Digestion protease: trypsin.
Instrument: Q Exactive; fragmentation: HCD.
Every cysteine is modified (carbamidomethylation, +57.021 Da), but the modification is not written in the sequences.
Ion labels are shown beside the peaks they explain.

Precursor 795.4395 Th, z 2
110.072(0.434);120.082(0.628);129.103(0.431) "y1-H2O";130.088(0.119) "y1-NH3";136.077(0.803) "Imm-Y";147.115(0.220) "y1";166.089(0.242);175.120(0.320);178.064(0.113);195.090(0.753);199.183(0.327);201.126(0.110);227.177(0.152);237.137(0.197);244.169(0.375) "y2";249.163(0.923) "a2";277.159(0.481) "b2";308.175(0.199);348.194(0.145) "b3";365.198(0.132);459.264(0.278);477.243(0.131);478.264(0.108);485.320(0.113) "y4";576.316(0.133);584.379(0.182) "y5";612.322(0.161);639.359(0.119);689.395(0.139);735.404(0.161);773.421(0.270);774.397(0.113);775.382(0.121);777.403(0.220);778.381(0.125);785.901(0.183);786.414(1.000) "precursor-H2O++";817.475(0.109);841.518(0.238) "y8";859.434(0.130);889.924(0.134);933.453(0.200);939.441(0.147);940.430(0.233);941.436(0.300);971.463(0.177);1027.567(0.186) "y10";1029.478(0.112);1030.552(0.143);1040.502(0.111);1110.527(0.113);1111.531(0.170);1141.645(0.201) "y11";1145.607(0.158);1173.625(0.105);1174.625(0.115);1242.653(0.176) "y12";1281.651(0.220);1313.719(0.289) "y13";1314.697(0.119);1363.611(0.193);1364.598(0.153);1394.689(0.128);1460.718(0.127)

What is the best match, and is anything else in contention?
* YIATNGESAVVQLPK 99%

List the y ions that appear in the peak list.
y1, y2, y4, y5, y8, y10, y11, y12 and y13.